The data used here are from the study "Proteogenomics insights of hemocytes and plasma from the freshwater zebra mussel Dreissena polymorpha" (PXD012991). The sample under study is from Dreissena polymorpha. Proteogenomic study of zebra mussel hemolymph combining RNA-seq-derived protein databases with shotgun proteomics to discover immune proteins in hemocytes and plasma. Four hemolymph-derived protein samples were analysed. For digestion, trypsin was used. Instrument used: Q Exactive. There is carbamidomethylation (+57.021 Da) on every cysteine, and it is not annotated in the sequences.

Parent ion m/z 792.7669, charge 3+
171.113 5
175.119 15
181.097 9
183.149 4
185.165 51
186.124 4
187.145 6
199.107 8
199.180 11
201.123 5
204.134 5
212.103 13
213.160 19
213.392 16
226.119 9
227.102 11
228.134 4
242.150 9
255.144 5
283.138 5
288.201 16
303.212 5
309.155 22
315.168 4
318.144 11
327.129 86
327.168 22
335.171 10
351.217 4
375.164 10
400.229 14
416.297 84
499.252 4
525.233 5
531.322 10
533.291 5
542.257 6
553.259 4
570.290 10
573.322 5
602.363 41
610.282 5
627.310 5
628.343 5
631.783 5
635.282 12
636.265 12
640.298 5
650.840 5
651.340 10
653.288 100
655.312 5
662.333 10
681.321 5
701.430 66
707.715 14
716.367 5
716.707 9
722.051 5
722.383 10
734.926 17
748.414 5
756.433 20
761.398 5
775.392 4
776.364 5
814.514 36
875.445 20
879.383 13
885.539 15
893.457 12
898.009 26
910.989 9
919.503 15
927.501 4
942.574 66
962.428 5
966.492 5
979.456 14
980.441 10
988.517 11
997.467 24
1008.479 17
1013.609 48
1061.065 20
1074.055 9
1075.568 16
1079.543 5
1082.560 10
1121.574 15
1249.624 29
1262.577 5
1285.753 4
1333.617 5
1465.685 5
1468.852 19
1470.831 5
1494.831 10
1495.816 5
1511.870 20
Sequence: VLPGGDPTQPETK(+43.01)AGAIVADIRK [85%]
Modifications: carbamylation on K13 | Formula: C103H174N30O34 | Source protein: Elongation factor EFG domain-containing protein (DPMN_107684, A0A9D4QL98) | Species: Dreissena polymorpha
Explained peaks: 303.212 [y2] | 416.297 [y3] | 531.322 [y4] | 602.363 [y5] | 701.430 [y6] | 351.217 [y6^2+] | 814.514 [y7] | 885.539 [y8] | 942.574 [y9] | 1013.609 [y10] | 1285.753 [y12] | 1511.870 [y14] | 756.433 [y14^2+] | 919.503 [y17^2+] | 1082.560 [y21^2+] | 722.051 [y21^3+] | 213.160 [b2] | 1494.831 [y14-17] | 910.989 [y17-17^2+] | 1074.055 [y21-17^2+] | 185.165 [a2] | 212.103 [int PGG] | 242.150 [int GAI] | 309.155 [int PTQ-18] | 327.129 [int PGGD] | 327.168 [int PTQ] | 499.252 [int PETK(+43.01)] | 525.233 [int PGGDPT] | 553.259 [int PTQPE] | 570.290 [int PETK(+43.01)A] | 627.310 [int PETK(+43.01)AG] | 722.383 [y21^3+ M+1]